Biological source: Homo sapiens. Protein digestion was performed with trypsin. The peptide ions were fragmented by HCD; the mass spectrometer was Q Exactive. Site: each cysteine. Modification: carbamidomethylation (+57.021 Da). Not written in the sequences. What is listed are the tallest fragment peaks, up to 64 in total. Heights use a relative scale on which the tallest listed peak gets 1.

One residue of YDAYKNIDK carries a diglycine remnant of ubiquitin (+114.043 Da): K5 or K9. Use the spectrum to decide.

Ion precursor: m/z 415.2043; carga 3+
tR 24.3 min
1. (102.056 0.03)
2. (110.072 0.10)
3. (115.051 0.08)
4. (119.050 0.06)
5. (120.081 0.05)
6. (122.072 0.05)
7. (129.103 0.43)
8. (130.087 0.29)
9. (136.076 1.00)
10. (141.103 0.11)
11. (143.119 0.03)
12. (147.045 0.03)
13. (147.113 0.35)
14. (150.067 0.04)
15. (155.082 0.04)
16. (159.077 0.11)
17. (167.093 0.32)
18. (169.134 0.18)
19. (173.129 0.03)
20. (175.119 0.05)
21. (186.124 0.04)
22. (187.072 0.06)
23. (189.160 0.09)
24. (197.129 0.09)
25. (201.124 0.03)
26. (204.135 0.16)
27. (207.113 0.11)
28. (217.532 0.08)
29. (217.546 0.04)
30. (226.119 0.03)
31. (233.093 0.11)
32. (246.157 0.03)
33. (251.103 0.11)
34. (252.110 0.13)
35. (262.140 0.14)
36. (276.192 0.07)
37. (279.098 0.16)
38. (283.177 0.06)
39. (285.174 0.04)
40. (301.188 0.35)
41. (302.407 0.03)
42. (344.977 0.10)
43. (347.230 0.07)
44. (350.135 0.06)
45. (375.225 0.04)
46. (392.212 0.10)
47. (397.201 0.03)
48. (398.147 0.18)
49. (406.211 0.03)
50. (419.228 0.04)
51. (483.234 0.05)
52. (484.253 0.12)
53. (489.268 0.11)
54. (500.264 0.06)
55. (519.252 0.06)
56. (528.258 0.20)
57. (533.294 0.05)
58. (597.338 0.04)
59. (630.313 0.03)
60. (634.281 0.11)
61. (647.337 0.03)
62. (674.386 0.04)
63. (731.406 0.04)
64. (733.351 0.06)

K5 is the modified position, so the peptide reads YDAYK[GG]NIDK. Agreement with y1 at 147.113, y2 at 262.140 and y3 at 375.225 is found for K5 but not for K9.

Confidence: almost certain
Annotated peaks:
129.103  y1-H2O
130.087  y1-NH3
136.076  immonium Y
147.113  y1
251.103  a2
262.140  y2
279.098  b2
350.135  b3
375.225  y3
489.268  y4
731.406  y5